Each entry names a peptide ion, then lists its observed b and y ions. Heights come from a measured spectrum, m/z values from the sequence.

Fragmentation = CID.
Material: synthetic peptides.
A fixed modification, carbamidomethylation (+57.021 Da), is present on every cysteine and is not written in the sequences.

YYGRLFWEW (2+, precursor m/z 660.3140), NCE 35
205.0972	21	y1
327.1339	6	b2
334.1397	21	y2
384.1554	2	b3
400.7081	5	b6^2
493.7478	7	b7^2
497.2507	2	y7^2
520.2191	23	y3
540.2565	16	b4
558.2691	73	b8^2
578.7823	3	y8^2
653.3406	18	b5
667.2875	1	y4
780.3715	5	y5
800.4090	73	b6
986.4883	78	b7
993.4941	52	y7
1115.5309	100	b8

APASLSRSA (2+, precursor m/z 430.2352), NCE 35
169.0972	24	b2
177.0870	4	y2
240.1343	14	b3
267.1557	2	y5^2
310.6718	3	y6^2
327.1663	13	b4
333.1881	10	y3
342.1954	9	b7^2
346.1903	10	y7^2
385.7114	31	b8^2
394.7167	100	y8^2
420.2201	72	y4
440.2504	7	b5
527.2824	3	b6
533.3042	30	y5
620.3362	44	y6
683.3835	7	b7
691.3734	56	y7
788.4261	2	y8

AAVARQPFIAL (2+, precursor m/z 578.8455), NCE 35
203.1390	14	y2
242.1499	2	b3
313.1870	2	b4
316.2231	3	y3
347.7034	2	b7^2
421.2376	11	b8^2
458.2742	3	y8^2
469.2881	13	b5
477.7796	60	b9^2
507.8084	16	y9^2
513.2982	100	b10^2
543.3269	4	y10^2
560.3442	27	y5
597.3467	24	b6
688.4028	6	y6
694.3995	2	b7
841.4679	19	b8
844.5040	6	y7
915.5411	7	y8
954.5519	61	b9
1014.6095	1	y9
1025.5891	4	b10

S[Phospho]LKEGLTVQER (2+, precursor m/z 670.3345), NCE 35
281.0897	42	b2
298.1280	2	b5^2
304.1616	9	y2
354.6700	2	b6^2
373.2138	3	y6^2
401.7245	1	y7^2
409.1847	6	b3
432.2201	24	y3
530.2933	60	y9^2
531.2885	21	y4
538.2272	14	b4
583.2787	3	b10^2
586.8353	53	y10^2
595.2487	10	b5
632.3362	39	y5
708.3328	4	b6
745.4203	10	y6
802.4418	58	y7
908.4489	4	b8
931.4843	100	y8
1059.5793	3	y9
1165.5500	4	b10

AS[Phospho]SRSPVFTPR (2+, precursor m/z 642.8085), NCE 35
239.0428	2	b2
272.1717	29	y2
285.1076	9	b5^2
326.0748	30	b3
333.6340	2	b6^2
358.7081	20	y6^2
373.2194	41	y3
383.1682	100	b7^2
402.2242	4	y7^2
480.2747	72	y8^2
482.1759	9	b4
507.2262	5	b9^2
520.2878	24	y4
555.7526	14	b10^2
569.2079	28	b5
607.2899	44	y10^2
619.3562	16	y5
666.2607	2	b6
716.4090	34	y6
765.3291	19	b7
803.4410	22	y7
912.3975	31	b8
959.5421	4	y8
1013.4452	12	b9
1046.5741	1	y9
1110.4979	8	b10

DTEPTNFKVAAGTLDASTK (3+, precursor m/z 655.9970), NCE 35
217.0819	7	b2
248.1605	1	y2
261.1319	3	y5^2
335.1925	4	y3
346.1245	16	b3
368.1978	5	y7^2
396.7085	4	y8^2
406.2296	6	y4
432.2271	3	y9^2
443.1772	4	b4
467.7456	7	y10^2
516.7535	10	b9^2
517.2798	16	y11^2
521.2566	29	y5
544.2249	7	b5
552.2720	29	b10^2
581.3273	8	y12^2
587.7906	75	b11^2
616.3013	18	b12^2
634.3406	42	y6
666.8251	4	b13^2
711.8830	4	y14^2
723.3672	15	b14^2
735.3883	20	y7
762.4069	8	y15^2
780.8807	9	b15^2
792.4098	59	y8
805.3363	10	b7
810.9332	100	y16^2
816.3992	7	b16^2
859.9152	10	b17^2
863.4469	25	y9
875.4545	29	y17^2
910.4391	8	b18^2
933.4312	7	b8
934.4840	17	y10
1032.4996	8	b9
1033.5524	6	y11
1103.5367	7	b10
1174.5739	2	b11
1231.5953	2	b12

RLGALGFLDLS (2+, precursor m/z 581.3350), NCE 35
219.1339	2	y2
334.1609	1	y3
358.2161	1	b7^2
398.2510	3	b4
414.7581	2	b8^2
447.2449	3	y4
472.2716	30	b9^2
511.3351	6	b5
528.8137	100	b10^2
568.3566	2	b6
651.3348	2	y6
715.4250	11	b7
764.4189	2	y7
828.5090	12	b8
943.5359	27	b9
1056.6200	1	b10

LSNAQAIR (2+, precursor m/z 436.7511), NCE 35
175.1190	25	y1
201.1234	38	b2
244.1530	4	y4^2
288.2030	21	y2
315.1663	8	b3
336.6930	27	y6^2
359.2401	52	y3
380.2090	12	y7^2
386.2034	34	b4
487.2987	56	y4
514.2620	14	b5
558.3358	34	y5
585.2991	12	b6
672.3787	100	y6
698.3832	13	b7
759.4108	27	y7

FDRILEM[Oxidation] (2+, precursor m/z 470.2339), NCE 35
166.0532	38	y1
263.1026	8	b2
295.0958	29	y2
339.1862	2	y5^2
387.7109	5	b6^2
396.6996	2	y6^2
408.1799	19	y3
419.2037	10	b3
521.2640	6	y4
532.2878	26	b4
645.3719	100	b5
677.3651	18	y5
774.4145	91	b6
792.3920	5	y6

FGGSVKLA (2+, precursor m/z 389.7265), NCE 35
203.1390	15	y2
205.0972	59	b2
262.1186	11	b3
287.6816	1	y6^2
288.6606	5	b6^2
316.1923	2	y7^2
331.2340	61	y3
345.2027	24	b7^2
349.1506	12	b4
430.3024	45	y4
448.2191	10	b5
517.3344	13	y5
574.3559	100	y6
576.3140	22	b6
631.3774	68	y7
689.3981	40	b7

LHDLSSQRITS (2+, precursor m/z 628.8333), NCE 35
207.0975	2	y2
251.1503	52	b2
283.6503	1	b5^2
327.1663	1	b6^2
346.1903	2	y6^2
366.1772	20	b3
391.1956	1	b7^2
446.2484	3	y8^2
469.2462	28	b8^2
476.2827	9	y4
479.2613	18	b4
503.7618	3	y9^2
525.7881	70	b9^2
566.2933	17	b5
572.2913	66	y10^2
576.3120	100	b10^2
604.3413	17	y5
653.3253	6	b6
691.3734	19	y6
778.4053	38	y7
781.3839	10	b7
891.4894	34	y8
937.4850	9	b8
1006.5164	91	y9
1050.5691	7	b9

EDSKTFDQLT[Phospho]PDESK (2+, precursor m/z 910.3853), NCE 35
332.1089	1	b3
363.1874	13	y3
460.2038	3	b4
478.2144	3	y4
499.2155	1	y8^2
561.2515	2	b5
575.2672	100	y5
630.2632	1	y10^2
708.3199	8	b6
729.2952	2	b12^2
744.8345	12	y12^2
756.2811	23	y6
788.3505	68	y13^2
823.3469	28	b7
837.3325	5	b14^2
869.3652	14	y7
951.4054	4	b8
997.4238	5	y8
1064.4895	13	b9
1112.4507	17	y9
1245.5035	5	b10
1259.5192	11	y10
1342.5563	2	b11
1360.5668	14	y11
1457.5833	4	b12
1586.6257	3	b13
1673.6578	1	b14

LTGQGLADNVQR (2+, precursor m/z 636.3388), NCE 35
215.1390	6	b2
272.1605	1	b3
303.1775	12	y2
400.2191	12	b4
402.2459	6	y3
436.7329	3	y8^2
457.2405	5	b5
500.7621	7	y9^2
516.2889	29	y4
529.2729	62	y10^2
570.3246	19	b6
579.7968	27	y11^2
631.3158	13	y5
702.3529	100	y6
756.3887	13	b8
815.4370	23	y7
870.4316	4	b9
872.4584	68	y8
969.5000	7	b10
1000.5170	3	y9
1057.5385	22	y10
1097.5586	7	b11

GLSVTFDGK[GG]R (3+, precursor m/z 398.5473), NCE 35
171.1128	10	b2
175.1190	2	y1
237.6428	4	y3^2
258.1448	2	b3
295.1562	3	y4^2
357.2133	2	b4
368.6905	4	y5^2
417.2568	2	y2
419.2143	12	y6^2
458.2609	3	b5
468.7485	7	y7^2
474.2783	3	y3
510.2614	3	b9^2
512.2645	100	y8^2
568.8066	2	y9^2
589.3052	2	y4